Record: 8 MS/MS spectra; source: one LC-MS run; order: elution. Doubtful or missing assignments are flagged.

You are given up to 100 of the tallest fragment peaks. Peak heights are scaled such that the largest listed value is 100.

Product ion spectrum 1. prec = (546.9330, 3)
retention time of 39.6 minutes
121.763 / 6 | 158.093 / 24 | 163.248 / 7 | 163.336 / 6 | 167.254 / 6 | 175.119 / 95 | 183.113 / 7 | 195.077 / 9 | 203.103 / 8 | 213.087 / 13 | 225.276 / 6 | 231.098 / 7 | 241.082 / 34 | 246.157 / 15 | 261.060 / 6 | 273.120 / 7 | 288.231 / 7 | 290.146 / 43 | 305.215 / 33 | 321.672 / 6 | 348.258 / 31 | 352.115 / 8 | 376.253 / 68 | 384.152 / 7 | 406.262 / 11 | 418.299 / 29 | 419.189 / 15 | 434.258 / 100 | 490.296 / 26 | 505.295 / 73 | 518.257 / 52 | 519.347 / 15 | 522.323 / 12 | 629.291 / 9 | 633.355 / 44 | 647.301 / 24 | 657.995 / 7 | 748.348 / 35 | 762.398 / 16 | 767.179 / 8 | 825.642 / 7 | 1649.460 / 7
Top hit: (tmtpro)-AEQEETEVEDR - 99%
Peak identities: {"y1-NH3": 158.093, "y1": 175.119, "int(ET-CO)": 203.103, "int(ET-H2O)": 213.087, "int(ET)": 231.098, "y2-NH3": 273.120, "y2": 290.146, "whole tag": 305.215, "a1": 348.258, "b1": 376.253, "y3": 419.189, "b2": 505.295, "y4": 518.257, "y5-H2O": 629.291, "b3": 633.355, "y5": 647.301, "y6": 748.348, "b4": 762.398}

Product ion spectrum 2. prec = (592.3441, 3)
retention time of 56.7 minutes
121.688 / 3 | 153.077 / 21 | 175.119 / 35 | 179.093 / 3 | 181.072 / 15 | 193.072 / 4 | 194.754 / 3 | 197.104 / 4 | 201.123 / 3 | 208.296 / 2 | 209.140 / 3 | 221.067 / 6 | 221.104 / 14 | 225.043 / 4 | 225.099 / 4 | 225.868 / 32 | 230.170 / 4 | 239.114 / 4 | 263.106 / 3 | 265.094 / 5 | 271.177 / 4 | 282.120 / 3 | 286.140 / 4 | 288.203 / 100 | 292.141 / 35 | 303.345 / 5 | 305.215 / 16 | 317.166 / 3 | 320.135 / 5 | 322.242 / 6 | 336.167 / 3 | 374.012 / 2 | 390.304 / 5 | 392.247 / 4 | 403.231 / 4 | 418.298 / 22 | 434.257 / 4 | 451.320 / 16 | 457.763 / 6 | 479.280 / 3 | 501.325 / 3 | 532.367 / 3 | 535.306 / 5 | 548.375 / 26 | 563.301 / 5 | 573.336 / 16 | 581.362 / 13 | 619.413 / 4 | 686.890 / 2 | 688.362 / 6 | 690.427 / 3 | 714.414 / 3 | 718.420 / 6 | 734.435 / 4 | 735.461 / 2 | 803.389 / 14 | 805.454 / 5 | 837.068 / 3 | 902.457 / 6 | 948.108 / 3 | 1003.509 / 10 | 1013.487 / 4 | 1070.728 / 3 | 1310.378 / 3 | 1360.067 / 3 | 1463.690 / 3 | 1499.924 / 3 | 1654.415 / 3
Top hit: (tmtpro)-IYHSHVDAPK(tmtpro) - 95%
Peak identities: {"whole tag": 305.215, "a1": 390.304, "b4^2+": 403.231, "b1": 418.298, "y1": 451.320, "y2": 548.375, "b2": 581.362, "y3": 619.413, "a3": 690.427, "b3": 718.420, "y4": 734.435, "b4": 805.454}

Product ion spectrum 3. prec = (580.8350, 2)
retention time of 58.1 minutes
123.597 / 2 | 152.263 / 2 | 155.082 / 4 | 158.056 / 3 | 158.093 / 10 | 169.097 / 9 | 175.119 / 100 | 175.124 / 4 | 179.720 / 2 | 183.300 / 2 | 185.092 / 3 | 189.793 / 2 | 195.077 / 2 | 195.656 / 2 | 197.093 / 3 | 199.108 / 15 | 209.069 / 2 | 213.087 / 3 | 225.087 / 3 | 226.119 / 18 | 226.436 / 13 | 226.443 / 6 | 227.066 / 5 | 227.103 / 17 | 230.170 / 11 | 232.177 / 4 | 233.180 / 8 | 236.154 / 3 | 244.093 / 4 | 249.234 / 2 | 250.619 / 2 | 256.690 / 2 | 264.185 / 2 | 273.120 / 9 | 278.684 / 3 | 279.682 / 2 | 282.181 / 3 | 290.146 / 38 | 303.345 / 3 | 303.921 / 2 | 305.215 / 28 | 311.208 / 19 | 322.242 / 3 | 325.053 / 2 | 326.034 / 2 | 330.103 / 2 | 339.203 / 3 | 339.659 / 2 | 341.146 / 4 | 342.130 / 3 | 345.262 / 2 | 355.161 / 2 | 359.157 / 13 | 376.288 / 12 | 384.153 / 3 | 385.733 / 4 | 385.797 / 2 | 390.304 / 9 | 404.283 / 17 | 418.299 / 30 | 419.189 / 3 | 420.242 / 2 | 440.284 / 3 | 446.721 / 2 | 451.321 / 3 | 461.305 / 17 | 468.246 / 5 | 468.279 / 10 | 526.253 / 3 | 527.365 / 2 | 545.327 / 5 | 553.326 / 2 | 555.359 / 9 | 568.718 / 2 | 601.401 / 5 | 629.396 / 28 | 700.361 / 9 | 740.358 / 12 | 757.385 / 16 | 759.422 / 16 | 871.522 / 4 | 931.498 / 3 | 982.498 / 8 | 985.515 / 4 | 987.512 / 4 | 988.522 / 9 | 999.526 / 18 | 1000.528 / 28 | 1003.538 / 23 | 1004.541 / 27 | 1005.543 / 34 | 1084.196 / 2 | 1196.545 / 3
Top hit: (tmtpro)-VGPAIEDR - 95%
Peak identities: {"y1-NH3": 158.093, "y1": 175.119, "int(GPA)": 226.119, "y2-NH3": 273.120, "int(PAI)": 282.181, "y2": 290.146, "whole tag": 305.215, "int(GPAI)": 339.203, "a1": 376.288, "b1": 404.283, "y3": 419.189, "b2": 461.305, "int(PAIED)": 526.253, "a4": 601.401, "b4": 629.396, "y6": 700.361, "y7-NH3": 740.358, "y7": 757.385, "b6": 871.522}

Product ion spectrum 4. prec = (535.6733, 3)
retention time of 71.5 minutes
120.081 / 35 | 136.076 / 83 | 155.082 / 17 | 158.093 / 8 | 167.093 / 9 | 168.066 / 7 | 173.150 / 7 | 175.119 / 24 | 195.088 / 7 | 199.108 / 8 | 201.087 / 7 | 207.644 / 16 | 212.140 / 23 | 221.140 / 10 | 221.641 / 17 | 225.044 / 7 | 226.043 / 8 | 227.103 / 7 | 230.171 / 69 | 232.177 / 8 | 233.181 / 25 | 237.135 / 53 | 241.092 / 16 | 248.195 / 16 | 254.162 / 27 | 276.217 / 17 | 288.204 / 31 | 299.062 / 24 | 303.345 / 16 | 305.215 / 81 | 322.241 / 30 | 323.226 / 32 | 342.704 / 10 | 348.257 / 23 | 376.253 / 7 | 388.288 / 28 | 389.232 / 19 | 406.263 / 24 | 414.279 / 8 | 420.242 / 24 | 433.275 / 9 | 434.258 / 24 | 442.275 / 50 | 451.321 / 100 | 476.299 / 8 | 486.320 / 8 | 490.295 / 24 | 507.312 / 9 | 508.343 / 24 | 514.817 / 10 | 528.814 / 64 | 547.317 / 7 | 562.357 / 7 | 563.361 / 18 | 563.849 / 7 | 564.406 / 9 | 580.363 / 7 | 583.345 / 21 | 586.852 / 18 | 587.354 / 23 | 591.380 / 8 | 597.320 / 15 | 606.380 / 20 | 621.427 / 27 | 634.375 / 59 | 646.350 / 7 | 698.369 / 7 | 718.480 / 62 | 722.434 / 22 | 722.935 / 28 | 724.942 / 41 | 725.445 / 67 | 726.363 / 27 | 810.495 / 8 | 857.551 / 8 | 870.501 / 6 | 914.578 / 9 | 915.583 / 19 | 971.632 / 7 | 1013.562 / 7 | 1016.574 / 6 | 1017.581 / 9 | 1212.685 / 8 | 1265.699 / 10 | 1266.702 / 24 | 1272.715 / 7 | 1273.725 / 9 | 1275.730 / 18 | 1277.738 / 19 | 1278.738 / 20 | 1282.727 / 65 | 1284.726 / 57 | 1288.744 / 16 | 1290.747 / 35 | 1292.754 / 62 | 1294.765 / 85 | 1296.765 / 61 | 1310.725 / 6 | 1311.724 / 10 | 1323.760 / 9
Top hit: (tmtpro)-TEVPRPGLK(tmtpro) - 80%
Peak identities: {"whole tag": 305.215, "b1": 406.263, "y1": 451.321, "y6^2+": 486.320, "a2": 507.312, "y2": 564.406, "a3": 606.380, "y3": 621.427, "b3": 634.375, "y4": 718.480, "y5-NH3": 857.551, "b5-NH3": 870.501, "y6": 971.632}

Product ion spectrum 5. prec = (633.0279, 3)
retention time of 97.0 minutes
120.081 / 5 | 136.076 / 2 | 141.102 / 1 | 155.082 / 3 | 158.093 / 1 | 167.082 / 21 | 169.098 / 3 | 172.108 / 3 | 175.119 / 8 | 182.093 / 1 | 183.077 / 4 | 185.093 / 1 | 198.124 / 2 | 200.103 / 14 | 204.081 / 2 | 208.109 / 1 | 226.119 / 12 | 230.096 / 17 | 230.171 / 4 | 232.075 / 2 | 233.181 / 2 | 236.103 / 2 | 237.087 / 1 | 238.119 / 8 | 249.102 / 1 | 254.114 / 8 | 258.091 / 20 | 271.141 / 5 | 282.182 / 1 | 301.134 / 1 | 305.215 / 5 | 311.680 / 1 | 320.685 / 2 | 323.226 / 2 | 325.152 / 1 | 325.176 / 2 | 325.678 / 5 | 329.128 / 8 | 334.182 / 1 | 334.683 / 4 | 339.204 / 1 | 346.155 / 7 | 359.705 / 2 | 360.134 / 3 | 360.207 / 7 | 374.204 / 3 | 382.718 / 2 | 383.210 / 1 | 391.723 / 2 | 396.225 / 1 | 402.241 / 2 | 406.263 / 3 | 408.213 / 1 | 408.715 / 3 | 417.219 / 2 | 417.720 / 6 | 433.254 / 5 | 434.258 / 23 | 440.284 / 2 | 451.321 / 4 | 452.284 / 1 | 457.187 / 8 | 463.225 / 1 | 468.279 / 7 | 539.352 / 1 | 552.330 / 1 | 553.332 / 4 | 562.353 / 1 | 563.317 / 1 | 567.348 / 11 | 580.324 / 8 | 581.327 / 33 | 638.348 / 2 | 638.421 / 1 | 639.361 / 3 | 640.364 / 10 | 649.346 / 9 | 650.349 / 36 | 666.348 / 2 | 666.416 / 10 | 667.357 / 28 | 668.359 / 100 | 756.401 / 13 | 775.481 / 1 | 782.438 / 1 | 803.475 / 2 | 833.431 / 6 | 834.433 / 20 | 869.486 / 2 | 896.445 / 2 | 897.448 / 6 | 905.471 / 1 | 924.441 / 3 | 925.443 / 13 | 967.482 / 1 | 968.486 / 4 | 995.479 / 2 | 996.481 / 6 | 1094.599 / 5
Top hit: (tmtpro)-YVVHPQIPALNADR - 90%
Peak identities: {"Imm-Y": 136.076, "y1-NH3": 158.093, "y1": 175.119, "y4^2+": 238.119, "whole tag": 305.215, "b4^2+": 402.241, "a1": 440.284, "b1": 468.279, "a2": 539.352, "b2": 567.348, "a3": 638.421, "b3": 666.416, "y7": 756.401, "a4": 775.481, "b4": 803.475, "y8": 869.486, "y10": 1094.599}

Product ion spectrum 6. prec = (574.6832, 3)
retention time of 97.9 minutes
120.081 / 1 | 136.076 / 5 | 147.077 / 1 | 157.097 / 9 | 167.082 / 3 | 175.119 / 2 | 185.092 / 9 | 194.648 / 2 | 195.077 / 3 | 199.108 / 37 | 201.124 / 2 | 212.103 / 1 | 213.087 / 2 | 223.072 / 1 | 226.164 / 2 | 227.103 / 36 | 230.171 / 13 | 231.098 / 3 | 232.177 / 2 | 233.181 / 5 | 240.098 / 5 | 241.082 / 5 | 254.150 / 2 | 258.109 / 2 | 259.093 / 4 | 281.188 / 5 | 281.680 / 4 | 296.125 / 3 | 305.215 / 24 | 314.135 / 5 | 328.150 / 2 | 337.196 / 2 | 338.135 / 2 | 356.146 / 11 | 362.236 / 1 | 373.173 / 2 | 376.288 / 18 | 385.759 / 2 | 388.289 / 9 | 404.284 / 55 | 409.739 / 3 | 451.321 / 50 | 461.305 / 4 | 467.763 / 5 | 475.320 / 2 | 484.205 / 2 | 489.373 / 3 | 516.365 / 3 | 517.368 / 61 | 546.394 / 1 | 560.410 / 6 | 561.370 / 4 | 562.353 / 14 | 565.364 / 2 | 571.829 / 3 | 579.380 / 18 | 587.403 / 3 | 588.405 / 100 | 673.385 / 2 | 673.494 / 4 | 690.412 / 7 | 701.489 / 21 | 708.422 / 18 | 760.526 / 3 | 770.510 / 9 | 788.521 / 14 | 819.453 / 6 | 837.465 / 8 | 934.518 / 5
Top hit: (tmtpro)-VLAISPEEQK(tmtpro) - 99%
Peak identities: {"int(SP-CO)": 157.097, "int(SP-H2O)": 167.082, "int(SP)": 185.092, "int(PE-CO)": 199.108, "int(IS)": 201.124, "y1^2+": 226.164, "int(PE)": 227.103, "int(EE-CO)": 231.098, "int(EQ-H2O)": 240.098, "int(EE-H2O)": 241.082, "int(EQ)": 258.109, "int(EE)": 259.093, "y2-NH3^2+": 281.680, "int(SPE-H2O)": 296.125, "whole tag": 305.215, "int(SPE)": 314.135, "int(PEE-H2O)": 338.135, "int(PEE)": 356.146, "a1": 376.288, "b1": 404.284, "y1": 451.321, "y5^2+": 467.763, "int(PEEQ)": 484.205, "a2": 489.373, "b2": 517.368, "a3": 560.410, "y2-H2O": 561.370, "y2-NH3": 562.353, "y2": 579.380, "b3": 588.405, "a4": 673.494, "y3-H2O": 690.412, "b4": 701.489, "y3": 708.422, "a5": 760.526, "b5-H2O": 770.510, "b5": 788.521, "y4-H2O": 819.453, "y4": 837.465, "y5": 934.518}

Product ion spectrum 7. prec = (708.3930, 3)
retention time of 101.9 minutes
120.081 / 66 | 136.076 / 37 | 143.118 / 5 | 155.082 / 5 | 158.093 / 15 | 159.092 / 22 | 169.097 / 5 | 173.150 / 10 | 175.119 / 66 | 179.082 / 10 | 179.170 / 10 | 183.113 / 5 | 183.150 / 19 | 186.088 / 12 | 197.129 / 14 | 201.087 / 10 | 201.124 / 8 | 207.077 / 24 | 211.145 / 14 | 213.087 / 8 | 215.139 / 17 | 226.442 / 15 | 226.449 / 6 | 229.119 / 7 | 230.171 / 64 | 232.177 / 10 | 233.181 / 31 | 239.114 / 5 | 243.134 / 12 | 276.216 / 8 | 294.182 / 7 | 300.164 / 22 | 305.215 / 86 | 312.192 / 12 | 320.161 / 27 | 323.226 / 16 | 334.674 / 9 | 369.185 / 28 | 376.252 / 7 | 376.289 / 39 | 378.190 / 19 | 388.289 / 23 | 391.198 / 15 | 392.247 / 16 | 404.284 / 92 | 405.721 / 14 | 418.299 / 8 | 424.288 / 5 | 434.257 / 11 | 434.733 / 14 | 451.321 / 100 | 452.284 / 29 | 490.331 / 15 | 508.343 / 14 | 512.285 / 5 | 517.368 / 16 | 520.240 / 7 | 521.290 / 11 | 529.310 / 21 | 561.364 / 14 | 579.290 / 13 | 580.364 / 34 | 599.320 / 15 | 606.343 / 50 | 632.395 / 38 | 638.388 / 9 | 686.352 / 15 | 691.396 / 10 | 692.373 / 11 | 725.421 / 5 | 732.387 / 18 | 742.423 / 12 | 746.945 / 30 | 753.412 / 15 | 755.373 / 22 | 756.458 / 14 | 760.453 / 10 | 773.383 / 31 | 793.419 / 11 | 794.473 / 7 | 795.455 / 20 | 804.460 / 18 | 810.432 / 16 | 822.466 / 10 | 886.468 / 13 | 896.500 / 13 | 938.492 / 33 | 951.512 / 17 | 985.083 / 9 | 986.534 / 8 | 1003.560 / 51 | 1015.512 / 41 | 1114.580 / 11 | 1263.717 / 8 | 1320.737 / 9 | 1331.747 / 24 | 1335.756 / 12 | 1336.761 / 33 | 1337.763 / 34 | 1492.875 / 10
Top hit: (tmtpro)-FM(ox)SSIEVITSQEK(tmtpro) - 99%
Peak identities: {"Imm-F": 120.081, "whole tag": 305.215, "a1": 424.288, "y1": 451.321, "b1": 452.284, "y2": 580.364, "b2": 599.320, "b3": 686.352, "y3-NH3": 691.396, "b4-H2O": 755.373, "b4": 773.383, "y4": 795.455, "b5-CH4SO": 822.466, "b5": 886.468, "y5": 896.500, "b6-CH4SO": 951.512, "b6": 1015.512, "b7": 1114.580}

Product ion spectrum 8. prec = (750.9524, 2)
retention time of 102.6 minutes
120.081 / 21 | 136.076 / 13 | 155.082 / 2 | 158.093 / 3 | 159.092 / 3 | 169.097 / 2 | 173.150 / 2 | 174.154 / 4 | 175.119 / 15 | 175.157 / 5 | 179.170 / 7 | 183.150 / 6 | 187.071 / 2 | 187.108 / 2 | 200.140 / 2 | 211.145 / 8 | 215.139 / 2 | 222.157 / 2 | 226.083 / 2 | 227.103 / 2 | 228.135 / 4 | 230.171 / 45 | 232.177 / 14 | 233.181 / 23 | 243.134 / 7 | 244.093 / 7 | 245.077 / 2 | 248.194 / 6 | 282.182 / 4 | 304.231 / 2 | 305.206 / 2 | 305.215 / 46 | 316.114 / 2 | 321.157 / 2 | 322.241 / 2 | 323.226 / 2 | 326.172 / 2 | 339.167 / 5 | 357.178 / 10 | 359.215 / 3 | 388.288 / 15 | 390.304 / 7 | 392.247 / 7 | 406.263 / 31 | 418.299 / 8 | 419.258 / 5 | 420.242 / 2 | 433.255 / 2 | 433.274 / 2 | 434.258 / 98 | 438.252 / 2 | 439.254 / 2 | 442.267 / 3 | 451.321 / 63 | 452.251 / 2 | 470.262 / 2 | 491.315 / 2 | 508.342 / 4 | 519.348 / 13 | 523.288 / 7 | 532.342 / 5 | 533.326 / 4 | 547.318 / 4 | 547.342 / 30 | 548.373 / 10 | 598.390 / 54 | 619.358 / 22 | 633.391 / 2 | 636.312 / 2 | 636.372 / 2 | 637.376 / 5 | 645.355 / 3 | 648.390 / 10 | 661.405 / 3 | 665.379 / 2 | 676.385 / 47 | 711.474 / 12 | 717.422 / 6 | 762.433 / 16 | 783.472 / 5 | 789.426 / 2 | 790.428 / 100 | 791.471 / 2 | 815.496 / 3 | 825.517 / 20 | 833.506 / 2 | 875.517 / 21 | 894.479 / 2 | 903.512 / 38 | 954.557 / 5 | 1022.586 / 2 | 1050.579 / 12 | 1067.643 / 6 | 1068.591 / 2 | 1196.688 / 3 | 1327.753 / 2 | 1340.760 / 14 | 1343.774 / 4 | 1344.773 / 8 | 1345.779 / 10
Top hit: (tmtpro)-ELENIFK(tmtpro) - 85%
Peak identities: {"Imm-F": 120.081, "int(NI-CO)": 200.140, "int(LE-CO)": 215.139, "int(EN-H2O)": 226.083, "int(NI)": 228.135, "int(LE)": 243.134, "int(EN)": 244.093, "whole tag": 305.215, "int(LEN-H2O)": 339.167, "int(LEN)": 357.178, "a1": 406.263, "b1": 434.258, "y1": 451.321, "int(LENI)": 470.262, "a2": 519.348, "b2": 547.342, "y2": 598.390, "a3": 648.390, "b3": 676.385, "y3": 711.474, "a4": 762.433, "b4": 790.428, "y4": 825.517, "a5": 875.517, "b5": 903.512, "y5": 954.557, "a6": 1022.586, "b6": 1050.579, "y6": 1067.643}

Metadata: Sample species: Rattus norvegicus. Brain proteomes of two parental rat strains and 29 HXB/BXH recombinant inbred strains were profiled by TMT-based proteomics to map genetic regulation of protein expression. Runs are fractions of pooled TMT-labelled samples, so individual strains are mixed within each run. Whole brain lysed in urea, Lys-C and trypsin digestion, 11-plex or 16-plex TMT labelling, offline basic reversed-phase fractionation, acidic LC-MS/MS on Orbitrap Fusion. Sample details: material: whole brain. enzyme=trypsin. The peptide ions were fragmented by HCD; the mass spectrometer was Orbitrap Fusion.